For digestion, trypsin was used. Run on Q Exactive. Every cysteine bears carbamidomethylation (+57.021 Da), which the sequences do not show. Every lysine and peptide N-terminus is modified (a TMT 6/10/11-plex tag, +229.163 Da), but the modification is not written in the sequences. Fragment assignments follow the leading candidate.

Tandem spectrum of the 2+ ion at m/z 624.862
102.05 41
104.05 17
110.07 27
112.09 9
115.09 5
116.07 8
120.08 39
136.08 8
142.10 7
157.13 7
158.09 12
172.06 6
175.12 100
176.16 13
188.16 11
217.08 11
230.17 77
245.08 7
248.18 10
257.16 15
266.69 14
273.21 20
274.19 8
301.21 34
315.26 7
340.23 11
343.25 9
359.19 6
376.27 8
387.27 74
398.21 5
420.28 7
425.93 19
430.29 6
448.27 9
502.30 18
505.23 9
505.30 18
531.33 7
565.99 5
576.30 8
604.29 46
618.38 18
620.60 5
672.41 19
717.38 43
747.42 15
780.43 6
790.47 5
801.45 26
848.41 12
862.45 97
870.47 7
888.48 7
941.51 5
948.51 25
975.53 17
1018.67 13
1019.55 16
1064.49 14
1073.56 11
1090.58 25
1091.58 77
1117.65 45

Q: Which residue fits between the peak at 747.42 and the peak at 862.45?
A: The peaks are 115.03 apart, matching aspartate (D) with residue mass 115.03.

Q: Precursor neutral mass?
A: 1247.709 Da, i.e. (m/z − 1.00728) × 2.

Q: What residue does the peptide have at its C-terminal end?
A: Arginine, written R.

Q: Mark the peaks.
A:
m/z 175.12: y_1
m/z 274.19: y_2
m/z 387.27: y_3
m/z 502.30: y_4
m/z 801.45: y_7
m/z 948.51: y_8
m/z 301.21: b_1
m/z 448.27: b_2
m/z 505.30: b_3
m/z 618.38: b_4
m/z 747.42: b_5
m/z 862.45: b_6
m/z 975.53: b_7
m/z 158.09: y_1-NH3
m/z 257.16: y_2-NH3
m/z 273.21: a_1
m/z 420.28: a_2
m/z 217.08: int. ED-CO
m/z 245.08: int. ED
m/z 102.05: E immonium
m/z 112.09: R-NH3 immonium
m/z 120.08: F immonium
m/z 230.17: cleaved tag

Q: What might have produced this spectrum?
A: AFGLEDIVR - secure, 99%

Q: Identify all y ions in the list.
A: y1, y2, y3, y4, y7 and y8.

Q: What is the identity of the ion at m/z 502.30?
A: m/z 502.30 is assigned as y_4, that is, the last 4 residues (DIVR), charge 1+.

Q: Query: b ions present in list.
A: b1, b2, b3, b4, b5, b6 and b7.